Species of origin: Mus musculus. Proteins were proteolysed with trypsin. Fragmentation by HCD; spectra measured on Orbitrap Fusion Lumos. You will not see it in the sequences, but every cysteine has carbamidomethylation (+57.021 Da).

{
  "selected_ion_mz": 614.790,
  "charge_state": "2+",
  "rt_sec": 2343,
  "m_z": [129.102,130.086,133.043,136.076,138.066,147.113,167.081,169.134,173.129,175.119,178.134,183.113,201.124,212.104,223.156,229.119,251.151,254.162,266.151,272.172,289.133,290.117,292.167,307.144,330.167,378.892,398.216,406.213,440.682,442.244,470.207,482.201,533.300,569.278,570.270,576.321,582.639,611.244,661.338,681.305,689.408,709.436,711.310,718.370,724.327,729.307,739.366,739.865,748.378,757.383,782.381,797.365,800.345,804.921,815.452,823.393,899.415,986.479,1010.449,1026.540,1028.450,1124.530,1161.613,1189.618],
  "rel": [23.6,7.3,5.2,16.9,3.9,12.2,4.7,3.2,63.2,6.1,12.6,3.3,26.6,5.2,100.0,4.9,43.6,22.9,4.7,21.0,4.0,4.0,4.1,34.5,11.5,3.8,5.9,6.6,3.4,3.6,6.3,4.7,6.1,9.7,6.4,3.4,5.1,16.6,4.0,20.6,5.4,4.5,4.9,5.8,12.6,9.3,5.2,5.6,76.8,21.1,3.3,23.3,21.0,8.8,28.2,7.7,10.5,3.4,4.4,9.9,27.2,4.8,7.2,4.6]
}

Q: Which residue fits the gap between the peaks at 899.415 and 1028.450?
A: Peak-to-peak difference 129.035; matches glutamate (E), residue mass 129.043.

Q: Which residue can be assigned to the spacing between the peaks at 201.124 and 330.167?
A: The peaks are 129.043 apart, matching glutamate (E) with residue mass 129.043.

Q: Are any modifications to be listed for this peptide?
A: No, none.

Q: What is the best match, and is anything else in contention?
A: TVEVACYVCK
Match confidence: near certain

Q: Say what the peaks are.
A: 147.113 y1, 307.144 y2, 406.213 y3, 569.278 y4, 729.307 y5, 800.345 y6, 899.415 y7, 1028.450 y8, 201.124 b2, 330.167 b3, 129.102 y1-H2O, 130.086 y1-NH3, 289.133 y2-H2O, 290.117 y2-NH3, 1010.449 y8-H2O, 183.113 b2-H2O, 173.129 a2, 133.043 imm C(cam), 136.076 imm Y

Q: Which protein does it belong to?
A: Dual specificity mitogen-activated protein kinase kinase 4 (Map2k4, P47809), residues 372 to 381.

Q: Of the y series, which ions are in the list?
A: y1, y2, y3, y4, y5, y6, y7 and y8.